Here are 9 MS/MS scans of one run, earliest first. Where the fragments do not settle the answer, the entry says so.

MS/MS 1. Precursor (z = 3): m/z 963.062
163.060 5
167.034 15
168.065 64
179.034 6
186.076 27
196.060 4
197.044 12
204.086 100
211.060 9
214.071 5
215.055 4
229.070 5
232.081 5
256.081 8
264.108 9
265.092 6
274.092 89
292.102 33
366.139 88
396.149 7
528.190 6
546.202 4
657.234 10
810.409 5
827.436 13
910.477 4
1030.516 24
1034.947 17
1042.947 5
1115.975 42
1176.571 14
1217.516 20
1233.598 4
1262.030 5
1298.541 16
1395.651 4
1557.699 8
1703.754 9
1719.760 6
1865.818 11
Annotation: -
Interpretation: none found
Neutral mass: 2886.164 Da

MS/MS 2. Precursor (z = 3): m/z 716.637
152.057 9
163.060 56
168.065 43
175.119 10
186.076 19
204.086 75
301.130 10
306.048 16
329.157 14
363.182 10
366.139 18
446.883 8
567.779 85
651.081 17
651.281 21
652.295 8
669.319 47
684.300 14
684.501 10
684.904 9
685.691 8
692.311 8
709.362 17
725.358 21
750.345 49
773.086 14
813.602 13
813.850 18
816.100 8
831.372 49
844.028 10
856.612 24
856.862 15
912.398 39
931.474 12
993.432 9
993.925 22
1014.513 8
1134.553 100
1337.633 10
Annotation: {"175.119": "y1 +R", "301.130": "b2 +YH", "168.065": "ox HexNAc-2H2O", "186.076": "ox HexNAc-H2O", "204.086": "ox HexNAc", "366.139": "ox HexHexNAc", "567.779": "Y1^2+", "669.319": "Y2^2+", "750.345": "Y3^2+", "831.372": "Y4^2+", "912.398": "Y5^2+", "931.474": "Y0", "1134.553": "Y1", "1337.633": "Y2"}
Interpretation: YHN(+1216.42)QTLR (0.90)
Chemical formula: C86H138N16O47
Explained intensity: 59%
Backbone bonds with an ion: 2 of 6
Neutral mass: 2146.889 Da

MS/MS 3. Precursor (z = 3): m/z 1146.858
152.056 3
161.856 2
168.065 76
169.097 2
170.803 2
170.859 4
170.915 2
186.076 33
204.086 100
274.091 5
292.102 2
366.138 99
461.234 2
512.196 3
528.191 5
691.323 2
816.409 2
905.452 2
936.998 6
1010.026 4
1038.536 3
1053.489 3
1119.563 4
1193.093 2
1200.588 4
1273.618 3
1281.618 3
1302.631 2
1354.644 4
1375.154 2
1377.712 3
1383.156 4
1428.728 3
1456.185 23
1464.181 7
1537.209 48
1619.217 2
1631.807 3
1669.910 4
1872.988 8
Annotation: {"461.234": "y4", "691.323": "y6 +TE", "905.452": "y8 +TI", "1428.728": "y13", "1377.712": "b13-NH3", "168.065": "ox HexNAc-2H2O", "186.076": "ox HexNAc-H2O", "204.086": "ox HexNAc", "366.138": "ox HexHexNAc", "512.196": "ox HexHexNAcFuc", "528.191": "ox Hex2HexNAc", "936.998": "Y1^2+", "1010.026": "Y1+Fuc^2+", "1038.536": "Y2^2+", "1119.563": "Y3^2+", "1200.588": "Y4^2+", "1281.618": "Y5^2+", "1669.910": "Y0", "1872.988": "Y1", "169.097": "int PA"}
Interpretation: KIPAINQTITEANEK with an N-glycan of about 1769 Da, composition not settled (0.90)
Neutral mass: 3437.552 Da

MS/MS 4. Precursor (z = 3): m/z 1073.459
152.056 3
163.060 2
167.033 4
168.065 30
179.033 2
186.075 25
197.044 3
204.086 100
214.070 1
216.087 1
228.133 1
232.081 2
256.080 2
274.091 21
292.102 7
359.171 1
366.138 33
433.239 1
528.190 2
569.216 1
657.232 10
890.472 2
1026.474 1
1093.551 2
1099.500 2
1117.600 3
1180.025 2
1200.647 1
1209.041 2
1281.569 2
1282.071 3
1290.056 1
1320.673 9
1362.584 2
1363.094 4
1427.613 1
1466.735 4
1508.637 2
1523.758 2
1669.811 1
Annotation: {"433.239": "y4", "890.472": "y8", "228.133": "b2 +VQ", "168.065": "ox HexNAc-2H2O", "186.075": "ox HexNAc-H2O", "204.086": "ox HexNAc", "274.091": "ox NeuAc-H2O", "292.102": "ox NeuAc", "366.138": "ox HexHexNAc", "528.190": "ox Hex2HexNAc", "657.232": "ox HexHexNAcNeuAc", "1117.600": "Y0", "1320.673": "Y1", "1466.735": "Y1+Fuc", "1523.758": "Y2", "1669.811": "Y2+Fuc", "359.171": "int PFN"}
Interpretation: VQPFN(+2100.76)VTQGK (0.90)
Chemical formula: C131H212N20O72
Explained intensity: 85%
Backbone bonds with an ion: 2 of 9
Neutral mass: 3217.355 Da

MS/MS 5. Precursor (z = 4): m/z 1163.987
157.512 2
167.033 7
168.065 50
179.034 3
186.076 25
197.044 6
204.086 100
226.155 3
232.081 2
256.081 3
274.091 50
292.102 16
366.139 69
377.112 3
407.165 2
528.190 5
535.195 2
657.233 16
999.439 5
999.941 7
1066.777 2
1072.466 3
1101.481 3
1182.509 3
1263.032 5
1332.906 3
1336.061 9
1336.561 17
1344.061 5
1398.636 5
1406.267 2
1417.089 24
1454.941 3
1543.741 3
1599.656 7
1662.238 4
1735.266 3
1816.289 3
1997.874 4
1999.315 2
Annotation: -
Interpretation: no reliable match
Neutral mass: 4651.919 Da

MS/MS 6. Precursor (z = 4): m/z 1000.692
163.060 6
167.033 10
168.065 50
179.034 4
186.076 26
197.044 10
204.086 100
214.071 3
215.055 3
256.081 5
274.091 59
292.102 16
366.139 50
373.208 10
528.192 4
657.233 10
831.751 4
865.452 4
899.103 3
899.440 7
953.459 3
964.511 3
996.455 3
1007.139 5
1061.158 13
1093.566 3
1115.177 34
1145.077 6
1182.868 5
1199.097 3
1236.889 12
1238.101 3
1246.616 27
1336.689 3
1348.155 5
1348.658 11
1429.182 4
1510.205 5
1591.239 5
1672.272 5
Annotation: {"373.208": "y3 +PEK", "865.452": "y7", "964.511": "y8 +V", "1093.566": "y9 +E", "1336.689": "y12 +GSV", "953.459": "b8", "168.065": "ox HexNAc-2H2O", "186.076": "ox HexNAc-H2O", "204.086": "ox HexNAc", "274.091": "ox NeuAc-H2O", "292.102": "ox NeuAc", "366.139": "ox HexHexNAc", "528.192": "ox Hex2HexNAc", "657.233": "ox HexHexNAcNeuAc", "899.103": "Y2^3+", "1007.139": "Y4^3+", "1061.158": "Y5^3+", "1145.077": "Y0^2+", "1246.616": "Y1^2+", "1348.155": "Y2^2+", "1429.182": "Y3^2+", "1510.205": "Y4^2+", "1591.239": "Y5^2+", "899.440": "Y2^3+ 13C", "1348.658": "Y2^2+ 13C"}
Interpretation: IFDKN(+1710.60)STFGSVEVHNLQPEK (0.90)
Chemical formula: C167H263N31O81
Explained intensity: 80%
Backbone bonds with an ion: 5 of 19
Neutral mass: 3998.739 Da

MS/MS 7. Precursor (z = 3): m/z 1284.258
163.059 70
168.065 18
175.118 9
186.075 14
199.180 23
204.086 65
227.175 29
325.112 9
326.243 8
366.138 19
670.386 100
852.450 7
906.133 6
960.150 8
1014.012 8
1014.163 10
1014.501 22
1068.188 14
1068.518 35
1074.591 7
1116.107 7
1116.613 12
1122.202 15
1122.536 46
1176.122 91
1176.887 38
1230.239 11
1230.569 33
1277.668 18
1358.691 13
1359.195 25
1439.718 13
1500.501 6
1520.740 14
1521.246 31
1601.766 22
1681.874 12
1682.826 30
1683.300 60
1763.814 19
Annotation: {"175.118": "y1 +R", "670.386": "y6", "227.175": "b2 +II", "326.243": "b3 +V", "199.180": "a2", "168.065": "ox HexNAc-2H2O", "186.075": "ox HexNAc-H2O", "204.086": "ox HexNAc", "366.138": "ox HexHexNAc", "906.133": "Y3^3+", "960.150": "Y4^3+", "1014.163": "Y5^3+", "1074.591": "Y0^2+", "1176.122": "Y1^2+", "1277.668": "Y2^2+", "1358.691": "Y3^2+", "1439.718": "Y4^2+", "1520.740": "Y5^2+", "1014.501": "Y5^3+ 13C", "1359.195": "Y3^2+ 13C", "1521.246": "Y5^2+ 13C"}
Interpretation: IIVPLNNRENISDPTSPLR plus an N-glycan near 1703 Da; its composition is open (0.90)
Neutral mass: 3849.752 Da

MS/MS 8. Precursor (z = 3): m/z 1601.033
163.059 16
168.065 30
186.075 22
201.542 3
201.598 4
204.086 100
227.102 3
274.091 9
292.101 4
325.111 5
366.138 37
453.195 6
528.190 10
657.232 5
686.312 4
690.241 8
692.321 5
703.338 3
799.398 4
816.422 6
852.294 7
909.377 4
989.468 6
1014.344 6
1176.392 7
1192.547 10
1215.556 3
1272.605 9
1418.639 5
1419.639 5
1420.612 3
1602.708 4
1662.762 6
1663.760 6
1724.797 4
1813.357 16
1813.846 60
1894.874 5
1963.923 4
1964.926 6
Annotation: -
Interpretation: no peptide assigned
Neutral mass: 4800.077 Da

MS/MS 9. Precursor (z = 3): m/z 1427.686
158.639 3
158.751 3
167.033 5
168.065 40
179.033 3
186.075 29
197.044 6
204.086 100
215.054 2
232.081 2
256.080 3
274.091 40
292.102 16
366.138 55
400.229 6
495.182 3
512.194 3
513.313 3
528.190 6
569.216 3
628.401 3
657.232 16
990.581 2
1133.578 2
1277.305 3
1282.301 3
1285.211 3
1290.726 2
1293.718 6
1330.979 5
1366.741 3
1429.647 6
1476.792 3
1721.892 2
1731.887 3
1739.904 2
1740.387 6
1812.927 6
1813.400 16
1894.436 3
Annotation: -
Interpretation: unidentified
Neutral mass: 4280.036 Da

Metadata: Digestion: trypsin. The experiment used HCD for fragmentation.